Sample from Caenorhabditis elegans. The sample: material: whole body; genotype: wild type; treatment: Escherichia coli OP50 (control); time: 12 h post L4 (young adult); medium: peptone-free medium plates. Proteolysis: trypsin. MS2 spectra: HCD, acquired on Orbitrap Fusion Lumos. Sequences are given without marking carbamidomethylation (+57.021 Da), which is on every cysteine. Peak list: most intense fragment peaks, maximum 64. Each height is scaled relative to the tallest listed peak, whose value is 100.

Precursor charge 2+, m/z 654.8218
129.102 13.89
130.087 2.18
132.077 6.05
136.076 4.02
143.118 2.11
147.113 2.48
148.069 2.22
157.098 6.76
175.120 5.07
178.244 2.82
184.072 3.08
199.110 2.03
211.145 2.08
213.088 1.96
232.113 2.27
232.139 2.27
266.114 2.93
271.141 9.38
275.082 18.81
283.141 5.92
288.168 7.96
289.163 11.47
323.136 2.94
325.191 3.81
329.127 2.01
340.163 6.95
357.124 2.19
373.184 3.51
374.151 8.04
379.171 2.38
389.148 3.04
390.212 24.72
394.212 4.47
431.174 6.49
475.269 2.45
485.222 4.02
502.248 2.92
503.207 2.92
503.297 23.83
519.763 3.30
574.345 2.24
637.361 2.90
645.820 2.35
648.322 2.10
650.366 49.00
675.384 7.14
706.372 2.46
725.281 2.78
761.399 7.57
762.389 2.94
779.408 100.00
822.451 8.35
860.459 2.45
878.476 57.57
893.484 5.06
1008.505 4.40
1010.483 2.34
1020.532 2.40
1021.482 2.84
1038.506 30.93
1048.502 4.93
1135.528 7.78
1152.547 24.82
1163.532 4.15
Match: GVNCVEFLTGGR
Conf.: firm
Modifications: only the fixed ones
Theoretical neutral mass: 1307.6292 Da
Error: -0.1 ppm
Explained intensity: 76%
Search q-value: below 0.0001
Protein match: Beta'-coat protein (CELE_Y41C4A.32, A0A1D3PDA8)
Residues: 184-195
Protein's organism: Caenorhabditis elegans
Peak identities: 129.102 -> a2, 157.098 -> b2, 175.120 -> y1, 232.139 -> y2, 271.141 -> b3, 275.082 -> NC internal, 289.163 -> y3, 373.184 -> y4-NH3, 374.151 -> VNC internal, 389.148 -> CVE internal, 390.212 -> y4, 431.174 -> b4, 503.297 -> y5, 519.763 -> y9^2+, 645.820 -> parent-H2O^2+, 650.366 -> y6, 761.399 -> y7-H2O, 762.389 -> y7-NH3, 779.408 -> y7, 860.459 -> y8-H2O, 878.476 -> y8, 1021.482 -> y9-NH3, 1038.506 -> y9, 1135.528 -> y10-NH3, 1152.547 -> y10